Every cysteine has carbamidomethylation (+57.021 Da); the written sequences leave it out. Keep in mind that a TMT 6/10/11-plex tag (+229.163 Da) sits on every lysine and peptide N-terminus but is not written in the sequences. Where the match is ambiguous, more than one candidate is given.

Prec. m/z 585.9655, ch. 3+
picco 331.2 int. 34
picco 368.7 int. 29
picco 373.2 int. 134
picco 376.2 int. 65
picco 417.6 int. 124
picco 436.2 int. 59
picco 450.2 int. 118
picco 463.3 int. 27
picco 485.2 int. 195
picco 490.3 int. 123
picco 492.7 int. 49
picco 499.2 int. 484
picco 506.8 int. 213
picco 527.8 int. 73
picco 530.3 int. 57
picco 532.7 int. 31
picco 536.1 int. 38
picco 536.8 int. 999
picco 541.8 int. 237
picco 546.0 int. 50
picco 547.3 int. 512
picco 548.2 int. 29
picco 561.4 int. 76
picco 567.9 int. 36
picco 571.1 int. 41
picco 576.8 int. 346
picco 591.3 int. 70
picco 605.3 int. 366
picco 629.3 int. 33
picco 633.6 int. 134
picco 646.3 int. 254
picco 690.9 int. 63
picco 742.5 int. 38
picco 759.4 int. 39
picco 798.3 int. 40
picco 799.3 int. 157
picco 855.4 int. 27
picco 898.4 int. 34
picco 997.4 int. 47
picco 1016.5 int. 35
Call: S(+79.97)HGQDYLVGNK [almost certain]
Modifications: phosphorylation on S1 | Molecular formula: C68[13C]8H121N18[15N]2O25P | Monoisotopic mass: 1754.8758 Da | Precursor mass error: -0.7 ppm | Intensity explained: 51% | Cleavages seen: 7 of 10 | Order not shown by the fragments: S1-G3, Q4-D5
Fragment ions:
picco 331.2 int. 34 <unknown>
picco 368.7 int. 29 <b5-H3PO4++>
picco 373.2 int. 134 <unknown>
picco 376.2 int. 65 <y1>
picco 417.6 int. 124 <b5++>
picco 436.2 int. 59 <b2-H3PO4>
picco 450.2 int. 118 <b6-H3PO4++>
picco 463.3 int. 27 <unknown>
picco 485.2 int. 195 <unknown>
picco 490.3 int. 123 <y2>
picco 492.7 int. 49 <unknown>
picco 499.2 int. 484 <b6++>
picco 506.8 int. 213 <b7-H3PO4++>
picco 527.8 int. 73 <unknown>
picco 530.3 int. 57 <y3-NH3>
picco 532.7 int. 31 <unknown>
picco 536.1 int. 38 <unknown>
picco 536.8 int. 999 <unknown>
picco 541.8 int. 237 <unknown>
picco 546.0 int. 50 <unknown>
picco 547.3 int. 512 <y3>
picco 548.2 int. 29 <y3 isotope>
picco 561.4 int. 76 <unknown>
picco 567.9 int. 36 <unknown>
picco 571.1 int. 41 <unknown>
picco 576.8 int. 346 <unknown>
picco 591.3 int. 70 <b3>
picco 605.3 int. 366 <b8++>
picco 629.3 int. 33 <unknown>
picco 633.6 int. 134 <b9++>
picco 646.3 int. 254 <y4>
picco 690.9 int. 63 <b10++>
picco 742.5 int. 38 <y5-NH3>
picco 759.4 int. 39 <y5>
picco 798.3 int. 40 <unknown>
picco 799.3 int. 157 <unknown>
picco 855.4 int. 27 <unknown>
picco 898.4 int. 34 <unknown>
picco 997.4 int. 47 <b6>
picco 1016.5 int. 35 <unknown>

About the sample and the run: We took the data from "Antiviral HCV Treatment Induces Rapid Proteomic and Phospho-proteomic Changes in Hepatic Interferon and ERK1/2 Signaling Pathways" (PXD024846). Sample organism: Homo sapiens. Experimental condition: material: liver biopsy; clinical group: chronic hepatitis C virus infection; treatment: before and after direct-acting antiviral therapy mixed in TMT plex. What were the spectra measured on? Orbitrap Fusion. Fragments were measured at unit resolution, so match them within 0.5 m/z.